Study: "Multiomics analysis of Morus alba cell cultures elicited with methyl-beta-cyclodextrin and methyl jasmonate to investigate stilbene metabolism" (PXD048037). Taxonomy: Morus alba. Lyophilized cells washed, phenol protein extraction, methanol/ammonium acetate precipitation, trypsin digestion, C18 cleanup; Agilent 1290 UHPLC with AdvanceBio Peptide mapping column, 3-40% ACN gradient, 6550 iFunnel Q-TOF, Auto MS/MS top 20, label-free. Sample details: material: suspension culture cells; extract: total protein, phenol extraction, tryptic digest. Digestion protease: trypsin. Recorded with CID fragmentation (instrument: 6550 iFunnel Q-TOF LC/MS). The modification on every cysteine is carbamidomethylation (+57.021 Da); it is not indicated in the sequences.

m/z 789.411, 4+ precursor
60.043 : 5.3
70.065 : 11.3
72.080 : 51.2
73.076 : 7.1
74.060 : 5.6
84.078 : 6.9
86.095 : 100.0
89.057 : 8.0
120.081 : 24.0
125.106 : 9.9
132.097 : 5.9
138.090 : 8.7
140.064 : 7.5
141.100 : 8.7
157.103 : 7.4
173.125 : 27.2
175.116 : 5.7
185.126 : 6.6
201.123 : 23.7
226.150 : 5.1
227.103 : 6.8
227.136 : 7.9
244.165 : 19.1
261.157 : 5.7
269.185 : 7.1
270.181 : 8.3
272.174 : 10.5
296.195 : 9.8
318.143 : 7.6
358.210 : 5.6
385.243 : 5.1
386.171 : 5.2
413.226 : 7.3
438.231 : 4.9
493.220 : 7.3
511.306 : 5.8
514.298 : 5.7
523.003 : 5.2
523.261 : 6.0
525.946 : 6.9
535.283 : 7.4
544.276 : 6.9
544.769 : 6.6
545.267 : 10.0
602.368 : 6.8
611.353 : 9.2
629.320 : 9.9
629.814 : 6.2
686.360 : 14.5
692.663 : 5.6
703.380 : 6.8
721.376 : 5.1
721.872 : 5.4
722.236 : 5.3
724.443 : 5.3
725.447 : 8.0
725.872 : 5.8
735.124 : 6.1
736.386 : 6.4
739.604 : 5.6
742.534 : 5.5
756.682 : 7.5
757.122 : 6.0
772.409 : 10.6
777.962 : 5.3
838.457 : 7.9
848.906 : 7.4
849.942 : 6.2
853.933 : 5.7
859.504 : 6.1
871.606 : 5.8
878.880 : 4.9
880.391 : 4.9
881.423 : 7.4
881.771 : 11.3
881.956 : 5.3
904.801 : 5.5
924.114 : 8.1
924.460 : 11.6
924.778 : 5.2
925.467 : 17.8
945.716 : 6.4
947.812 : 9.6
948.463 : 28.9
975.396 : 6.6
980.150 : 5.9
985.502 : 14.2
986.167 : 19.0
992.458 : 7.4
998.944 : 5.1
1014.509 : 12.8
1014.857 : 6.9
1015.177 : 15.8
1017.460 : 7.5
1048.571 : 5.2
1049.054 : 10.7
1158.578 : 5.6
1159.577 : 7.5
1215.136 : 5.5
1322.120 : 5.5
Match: LSLAQTMYHFISGYTALVAGTEDGVKEPR (90%)
PTMs: none
Chemical formula: C141H220N36O44S
Monoisotopic mass: 3153.5805 Da
Intensity explained: 44%
Backbone bonds with an ion: 14 of 28
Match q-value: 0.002
Protein match: phosphoenolpyruvate carboxykinase (ATP) (L484_025529, W9RZL3)
Neutral mass: 3153.615 Da
Residues whose order the peaks leave open: T6-H9, F10-I11, G13-T15, A16-L17, G20-E27
Ion assignments: 70.065 is imm(P); 72.080 is imm(V); 74.060 is imm(T); 86.095 is imm(L/I); 120.081 is imm(F); 173.125 is a2+; 175.116 is y1+; 201.123 is b2+; 227.103 is internal EP; 272.174 is y2+; 296.195 is b3-H2O+; 385.243 is b4+; 511.306 is y4-H2O+; 523.261 is b9++; 544.276 is y10++; 611.353 is y5-NH3+; 629.320 is y12++; 721.376 is y14++; 721.872 is y14++ 13C; 848.906 is b15-NH3++; 881.423 is y24+++; 881.956 is y17++; 924.114 is y25+++; 925.467 is y18++; 947.812 is y26+++; 985.502 is y27+++; 1014.509 is y28+++; 1158.578 is y11+; 1159.577 is y11+ 13C